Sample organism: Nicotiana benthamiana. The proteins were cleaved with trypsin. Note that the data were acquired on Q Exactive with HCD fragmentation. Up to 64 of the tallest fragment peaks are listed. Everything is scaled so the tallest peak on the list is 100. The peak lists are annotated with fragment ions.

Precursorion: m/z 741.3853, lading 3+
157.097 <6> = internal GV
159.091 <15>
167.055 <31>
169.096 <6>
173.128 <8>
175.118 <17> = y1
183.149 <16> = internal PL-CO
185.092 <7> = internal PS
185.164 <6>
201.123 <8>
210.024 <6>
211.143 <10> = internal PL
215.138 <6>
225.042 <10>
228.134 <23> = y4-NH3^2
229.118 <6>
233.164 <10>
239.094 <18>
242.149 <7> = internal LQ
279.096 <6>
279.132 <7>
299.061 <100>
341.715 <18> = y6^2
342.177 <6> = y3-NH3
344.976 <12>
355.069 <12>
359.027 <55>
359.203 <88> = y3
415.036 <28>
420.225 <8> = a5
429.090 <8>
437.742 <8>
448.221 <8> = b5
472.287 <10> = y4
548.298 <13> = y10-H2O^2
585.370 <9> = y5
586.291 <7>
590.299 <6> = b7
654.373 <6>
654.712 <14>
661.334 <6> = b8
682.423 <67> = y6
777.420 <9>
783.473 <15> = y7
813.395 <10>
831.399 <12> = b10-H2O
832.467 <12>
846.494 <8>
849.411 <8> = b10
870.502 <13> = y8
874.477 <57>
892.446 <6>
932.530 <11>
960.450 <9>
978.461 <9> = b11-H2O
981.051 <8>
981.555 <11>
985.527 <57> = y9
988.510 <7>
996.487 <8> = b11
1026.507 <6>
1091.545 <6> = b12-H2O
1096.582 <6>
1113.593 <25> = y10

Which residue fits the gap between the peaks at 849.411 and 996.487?
The gap comes to 147.076. The residue that fits is phenylalanine (F), residue mass 147.068.

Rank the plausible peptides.
FGSGVAAASTFLQN(deam)STPLIPSR
P(correct): 99%

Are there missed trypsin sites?
No, none.

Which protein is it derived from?
alanine--glyoxylate transaminase (LOC104225772, A0A1U7WMP7, Nicotiana sylvestris), residues 379 to 400 (other genes whose proteins hold it: 1).